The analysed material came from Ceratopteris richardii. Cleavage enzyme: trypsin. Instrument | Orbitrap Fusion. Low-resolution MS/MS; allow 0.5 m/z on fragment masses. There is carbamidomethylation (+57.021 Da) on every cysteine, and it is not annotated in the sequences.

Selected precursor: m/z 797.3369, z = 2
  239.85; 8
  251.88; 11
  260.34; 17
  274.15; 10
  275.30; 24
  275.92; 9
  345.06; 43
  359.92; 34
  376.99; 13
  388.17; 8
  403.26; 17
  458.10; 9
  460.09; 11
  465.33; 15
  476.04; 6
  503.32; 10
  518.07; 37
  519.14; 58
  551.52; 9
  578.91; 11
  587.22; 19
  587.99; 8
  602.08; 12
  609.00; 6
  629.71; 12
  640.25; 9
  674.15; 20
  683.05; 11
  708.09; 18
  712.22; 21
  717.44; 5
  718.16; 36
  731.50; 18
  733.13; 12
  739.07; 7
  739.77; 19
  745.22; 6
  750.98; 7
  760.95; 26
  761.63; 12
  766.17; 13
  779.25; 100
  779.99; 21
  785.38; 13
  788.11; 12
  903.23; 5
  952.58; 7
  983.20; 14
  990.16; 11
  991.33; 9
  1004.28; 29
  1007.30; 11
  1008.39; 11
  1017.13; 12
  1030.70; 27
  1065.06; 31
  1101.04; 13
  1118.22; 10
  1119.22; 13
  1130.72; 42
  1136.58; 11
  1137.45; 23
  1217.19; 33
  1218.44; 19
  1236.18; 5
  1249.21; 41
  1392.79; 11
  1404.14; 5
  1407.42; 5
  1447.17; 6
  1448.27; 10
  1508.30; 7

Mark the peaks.
275.92 [y2 +EK] | 376.99 [y3 +T] | 1007.30 [y8] | 1136.58 [y9 +E] | 1249.21 [y10 +I] | 345.06 [b3 +NDD] | 458.10 [b4 +I] | 587.22 [b5 +E] | 1217.19 [b10] | 788.11 [parent-H2O²⁺]

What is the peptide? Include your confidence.
NDDIEQSDYHTEK (0.98)